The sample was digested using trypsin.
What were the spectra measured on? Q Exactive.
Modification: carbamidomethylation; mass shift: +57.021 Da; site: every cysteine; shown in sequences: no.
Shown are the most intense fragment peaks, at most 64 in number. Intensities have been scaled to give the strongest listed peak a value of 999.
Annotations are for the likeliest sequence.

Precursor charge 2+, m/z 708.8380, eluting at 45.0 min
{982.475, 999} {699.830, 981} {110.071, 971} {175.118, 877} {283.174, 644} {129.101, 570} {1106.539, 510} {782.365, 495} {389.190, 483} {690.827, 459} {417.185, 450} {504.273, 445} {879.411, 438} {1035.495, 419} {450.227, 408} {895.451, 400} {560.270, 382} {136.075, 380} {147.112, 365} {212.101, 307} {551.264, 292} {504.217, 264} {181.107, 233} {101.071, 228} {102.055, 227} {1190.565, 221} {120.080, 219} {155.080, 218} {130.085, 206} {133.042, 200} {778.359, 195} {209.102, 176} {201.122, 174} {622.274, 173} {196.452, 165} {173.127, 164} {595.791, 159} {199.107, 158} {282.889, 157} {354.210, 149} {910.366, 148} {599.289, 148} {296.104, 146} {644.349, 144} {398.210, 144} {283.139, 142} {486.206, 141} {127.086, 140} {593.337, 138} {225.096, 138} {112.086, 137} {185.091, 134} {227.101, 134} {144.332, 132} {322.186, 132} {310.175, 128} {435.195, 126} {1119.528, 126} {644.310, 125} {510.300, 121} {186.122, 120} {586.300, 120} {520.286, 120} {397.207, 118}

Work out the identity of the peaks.
- a_1, 102.055
- imm. H, 110.071
- imm. R-17, 112.086
- imm. Y, 136.075
- internal-SI-28, 173.127
- y_1, 175.118
- internal-AH-28, 181.107
- a_2, 199.107
- internal-SI, 201.122
- internal-AH, 209.102
- internal-HS, 225.096
- b_2, 227.101
- b_4-18, 417.185
- b_4, 435.195
- b_5-18, 504.217
- y_4, 504.273
- y_9-18^2, 551.264
- y_9^2, 560.270
- y_10^2, 595.791
- y_11^2, 644.310
- precursor-18^2, 699.830
- y_6, 782.365
- y_7, 895.451
- y_8, 982.475
- y_9, 1119.528
- y_10, 1190.565

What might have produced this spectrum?
  EPAHSIYDTVER - high, 99%